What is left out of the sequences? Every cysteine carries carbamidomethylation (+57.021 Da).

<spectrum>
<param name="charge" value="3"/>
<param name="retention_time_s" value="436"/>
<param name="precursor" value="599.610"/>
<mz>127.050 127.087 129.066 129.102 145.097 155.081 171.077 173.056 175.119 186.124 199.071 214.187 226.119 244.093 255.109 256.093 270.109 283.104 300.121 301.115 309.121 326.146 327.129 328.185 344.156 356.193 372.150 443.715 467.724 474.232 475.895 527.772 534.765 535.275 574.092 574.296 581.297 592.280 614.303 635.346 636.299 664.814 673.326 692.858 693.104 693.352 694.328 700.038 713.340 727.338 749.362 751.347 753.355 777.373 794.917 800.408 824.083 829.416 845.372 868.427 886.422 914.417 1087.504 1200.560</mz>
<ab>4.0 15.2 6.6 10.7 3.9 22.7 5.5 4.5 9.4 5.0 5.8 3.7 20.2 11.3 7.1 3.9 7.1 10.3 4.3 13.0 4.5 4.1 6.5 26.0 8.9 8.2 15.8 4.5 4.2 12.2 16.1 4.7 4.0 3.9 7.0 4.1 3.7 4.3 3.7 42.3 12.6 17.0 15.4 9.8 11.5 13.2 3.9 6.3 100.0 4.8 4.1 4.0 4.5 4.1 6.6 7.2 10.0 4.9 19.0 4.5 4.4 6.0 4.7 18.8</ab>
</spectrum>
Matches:
  GDAGAPGAP[Oxidation]GGKGDAGAP[Oxidation]GER [75%]
Peak labels: 127.087 (PG-CO internal), 129.066 (AG internal), 155.081 (PG internal), 171.077 (P[Oxidation]G internal), 173.056 (b2), 175.119 (y1), 186.124 (GK internal), 226.119 (GAP internal), 244.093 (b3), 283.104 (b4-H2O), 300.121 (P[Oxidation]GE internal), 301.115 (b4), 344.156 (y3-NH3), 356.193 (P[Oxidation]GGK internal), 372.150 (b5), 467.724 (b12-H2O^2+), 474.232 (y4), 636.299 (y14^2+), 664.814 (y15^2+), 673.326 (y7), 713.340 (y16^2+), 777.373 (y18^2+), 845.372 (y9), 1087.504 (y12), 1200.560 (y13)

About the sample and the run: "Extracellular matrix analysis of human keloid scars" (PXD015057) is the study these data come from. The sample material stems from Homo sapiens. Conditions of this sample: material: dermis (de-epithelialized skin); extract: 4 M guanidine hydrochloride (integral ECM fraction). Proteins were digested with trypsin. Instrument | Q Exactive.